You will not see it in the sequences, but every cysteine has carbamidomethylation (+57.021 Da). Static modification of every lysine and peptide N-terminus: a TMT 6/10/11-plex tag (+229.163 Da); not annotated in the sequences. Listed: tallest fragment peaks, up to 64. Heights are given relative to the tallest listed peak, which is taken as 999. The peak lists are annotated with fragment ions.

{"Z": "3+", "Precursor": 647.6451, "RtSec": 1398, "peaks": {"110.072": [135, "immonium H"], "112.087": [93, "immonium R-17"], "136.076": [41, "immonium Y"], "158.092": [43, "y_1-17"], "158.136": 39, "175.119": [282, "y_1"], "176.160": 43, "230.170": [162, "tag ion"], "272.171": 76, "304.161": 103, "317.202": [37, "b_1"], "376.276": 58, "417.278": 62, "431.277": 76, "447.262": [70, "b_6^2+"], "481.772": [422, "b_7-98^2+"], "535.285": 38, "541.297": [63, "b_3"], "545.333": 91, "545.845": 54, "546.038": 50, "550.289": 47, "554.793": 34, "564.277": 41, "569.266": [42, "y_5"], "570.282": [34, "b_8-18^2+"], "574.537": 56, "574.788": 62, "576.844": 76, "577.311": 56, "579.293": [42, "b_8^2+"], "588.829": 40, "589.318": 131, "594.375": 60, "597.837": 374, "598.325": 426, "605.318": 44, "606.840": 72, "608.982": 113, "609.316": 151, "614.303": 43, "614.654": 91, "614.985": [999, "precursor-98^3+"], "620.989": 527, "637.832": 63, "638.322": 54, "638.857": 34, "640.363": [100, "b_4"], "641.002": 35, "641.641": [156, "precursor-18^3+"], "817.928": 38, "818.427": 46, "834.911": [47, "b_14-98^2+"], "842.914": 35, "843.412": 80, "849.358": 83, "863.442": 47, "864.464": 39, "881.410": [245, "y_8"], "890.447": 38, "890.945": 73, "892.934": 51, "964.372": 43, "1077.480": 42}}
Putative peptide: SHSVPRS[+79.9663]PSQGSYSR
Conf.: very strong
Modified residues: phosphorylation on S7
Error: +1.6 ppm
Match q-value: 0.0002
From protein: Pleckstrin homology domain-containing family A member 6 (Plekha6, Q7TQG1)
Protein positions: 453-467

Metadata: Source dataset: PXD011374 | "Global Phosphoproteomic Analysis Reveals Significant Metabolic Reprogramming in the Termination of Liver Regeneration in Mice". Sample: Mus musculus. Experimental condition: material: liver; extract: phosphopeptides (IMAC enrichment). Protease for the digest: trypsin. The instrument in this experiment was Q Exactive Plus; ions were fragmented by HCD.